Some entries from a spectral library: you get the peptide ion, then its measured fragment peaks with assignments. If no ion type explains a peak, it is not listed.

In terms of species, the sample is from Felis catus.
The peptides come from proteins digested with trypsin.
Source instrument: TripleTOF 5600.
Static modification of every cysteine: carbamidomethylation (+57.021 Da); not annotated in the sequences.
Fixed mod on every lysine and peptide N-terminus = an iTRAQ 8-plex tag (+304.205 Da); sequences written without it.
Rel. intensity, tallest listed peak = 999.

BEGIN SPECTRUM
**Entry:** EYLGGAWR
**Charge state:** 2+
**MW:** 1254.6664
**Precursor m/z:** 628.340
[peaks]
136.077 [73] immonium Y
158.092 [57] y1-NH3
159.094 [127] immonium W
175.120 [228] y1
344.174 [75] y2-NH3
434.253 [186] b1
546.272 [64] y5
597.324 [54] b2
822.423 [184] y7
895.473 [73] b6
1255.676 [999] prec
END SPECTRUM
Reliability: confident, 99%